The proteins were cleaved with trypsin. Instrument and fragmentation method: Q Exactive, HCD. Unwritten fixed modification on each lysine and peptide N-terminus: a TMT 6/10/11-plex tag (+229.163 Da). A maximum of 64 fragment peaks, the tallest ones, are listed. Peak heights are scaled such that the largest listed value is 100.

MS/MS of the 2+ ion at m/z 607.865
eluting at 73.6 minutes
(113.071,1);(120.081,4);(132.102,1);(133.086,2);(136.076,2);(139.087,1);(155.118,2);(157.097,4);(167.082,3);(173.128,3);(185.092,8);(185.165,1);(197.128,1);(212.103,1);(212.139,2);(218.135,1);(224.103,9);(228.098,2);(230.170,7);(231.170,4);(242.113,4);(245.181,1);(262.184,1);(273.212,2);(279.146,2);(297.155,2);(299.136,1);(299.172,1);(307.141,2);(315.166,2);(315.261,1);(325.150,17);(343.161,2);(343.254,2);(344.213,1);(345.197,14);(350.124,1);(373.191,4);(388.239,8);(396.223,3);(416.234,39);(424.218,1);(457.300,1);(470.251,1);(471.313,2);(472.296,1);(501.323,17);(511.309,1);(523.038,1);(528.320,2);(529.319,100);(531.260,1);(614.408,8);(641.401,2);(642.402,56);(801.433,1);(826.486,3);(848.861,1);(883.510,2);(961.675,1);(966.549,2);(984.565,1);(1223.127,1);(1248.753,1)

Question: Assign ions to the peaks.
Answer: 529.319 (b3) | 642.402 (b4) | 416.234 (b2) | 501.323 (a3) | 345.197 (b1) | 224.103 (internal PSG-H2O) | 185.092 (internal PS) | 388.239 (a2) | 614.408 (a4) | 230.170 (intact tag) | 231.170 (y2) | 157.097 (internal PS-CO) | 242.113 (internal PSG) | 167.082 (internal PS-H2O) | 826.486 (b6) | 343.161 (internal PSGT) | 966.549 (b8-H2O) | 883.510 (b7) | 132.102 (y1) | 511.309 (b3-H2O) | 984.565 (b8)

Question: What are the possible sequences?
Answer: DALIPSGTVI
How sure: firm, 99%